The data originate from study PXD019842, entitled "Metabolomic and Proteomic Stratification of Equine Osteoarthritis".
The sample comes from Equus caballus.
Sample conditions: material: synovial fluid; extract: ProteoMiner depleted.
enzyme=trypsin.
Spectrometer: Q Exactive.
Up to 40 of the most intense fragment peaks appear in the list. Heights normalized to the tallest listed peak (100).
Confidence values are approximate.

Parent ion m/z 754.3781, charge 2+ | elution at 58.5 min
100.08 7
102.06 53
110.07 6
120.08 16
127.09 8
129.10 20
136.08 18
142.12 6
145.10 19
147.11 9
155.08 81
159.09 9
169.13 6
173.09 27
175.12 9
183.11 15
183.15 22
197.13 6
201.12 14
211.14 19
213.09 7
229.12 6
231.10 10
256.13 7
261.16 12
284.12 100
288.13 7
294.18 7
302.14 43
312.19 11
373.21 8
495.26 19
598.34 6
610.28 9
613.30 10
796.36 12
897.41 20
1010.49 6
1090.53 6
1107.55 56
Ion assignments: 147.11: y1, 261.16: y2, 495.26: y4, 610.28: y5, 796.36: y6, 897.41: y7, 1010.49: y8, 1107.55: y9, 173.09: b2, 302.14: b3, 129.10: y1-18, 1090.53: y9-17, 155.08: b2-18, 284.12: b3-18, 145.10: a2, 169.13: internal VP-28, 183.15: internal PL-28, 197.13: internal VP, 201.12: internal EV-28, 211.14: internal PL, 213.09: internal TE-18, 229.12: internal EV, 231.10: internal TE, 288.13: internal TW, 294.18: internal PLT-18, 312.19: internal PLT, 613.30: internal PLTWD, 102.06: E immonium, 120.08: F immonium, 159.09: W immonium
Leading candidate: ATEVPLTWDSFNK
Estimated confidence: 0.99
Also possible: none in contention
Elemental formula: C69H102N16O22 | Monoisotopic mass: 1506.7355 Da | Mass error: +4.1 ppm | Matched intensity: 88% | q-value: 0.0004 | Source protein: Scinderin (SCIN, A0A3Q2KS36) | Location: 150-162 | Taxon: Equus caballus